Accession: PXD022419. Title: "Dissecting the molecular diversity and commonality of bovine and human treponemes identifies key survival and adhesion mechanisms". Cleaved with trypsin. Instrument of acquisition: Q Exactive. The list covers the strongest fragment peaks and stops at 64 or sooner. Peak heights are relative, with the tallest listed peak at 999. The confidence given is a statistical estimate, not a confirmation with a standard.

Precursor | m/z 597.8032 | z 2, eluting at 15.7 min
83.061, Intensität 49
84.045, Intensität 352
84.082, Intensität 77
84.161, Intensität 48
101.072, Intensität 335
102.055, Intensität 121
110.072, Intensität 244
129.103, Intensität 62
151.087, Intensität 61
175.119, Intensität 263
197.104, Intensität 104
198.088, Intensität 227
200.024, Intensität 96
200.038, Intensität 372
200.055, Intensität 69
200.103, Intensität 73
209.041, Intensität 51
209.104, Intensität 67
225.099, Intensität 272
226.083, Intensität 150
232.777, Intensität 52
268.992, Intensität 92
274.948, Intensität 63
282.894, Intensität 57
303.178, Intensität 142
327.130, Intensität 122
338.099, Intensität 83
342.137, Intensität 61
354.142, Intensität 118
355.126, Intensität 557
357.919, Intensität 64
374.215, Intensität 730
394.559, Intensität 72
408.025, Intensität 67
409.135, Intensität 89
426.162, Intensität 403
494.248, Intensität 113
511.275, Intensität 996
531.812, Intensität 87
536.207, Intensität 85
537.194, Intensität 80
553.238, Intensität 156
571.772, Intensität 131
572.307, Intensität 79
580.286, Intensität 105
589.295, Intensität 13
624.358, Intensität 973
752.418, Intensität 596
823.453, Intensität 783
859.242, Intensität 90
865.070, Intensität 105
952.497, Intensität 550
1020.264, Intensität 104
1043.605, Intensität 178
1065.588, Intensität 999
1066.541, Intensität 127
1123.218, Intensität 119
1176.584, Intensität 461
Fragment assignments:
  84.045 E-H2O immonium
  101.072 a1
  102.055 E immonium
  110.072 H immonium
  175.119 y1
  200.103 internal AQ
  209.104 internal HA
  225.099 b2-H2O
  226.083 b2-NH3
  303.178 y2
  354.142 b3-H2O
  355.126 b3-NH3
  374.215 y3
  426.162 b4-NH3
  494.248 y4-NH3
  511.275 y4
  553.238 b5-H2O
  589.295 precursor-NH3^2
  624.358 y5
  752.418 y6
  823.453 y7
  952.497 y8
  1066.541 y9
What it could be: {"QNEAQLHAQR": "99%"}
Formula: C48H79N19O17 | Theoretical neutral mass: 1193.5901 Da | Mass error: +1.4 ppm | Explained intensity: 64% | Cleavages seen: 9 of 9 | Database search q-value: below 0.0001 | Residues the ladder does not order: none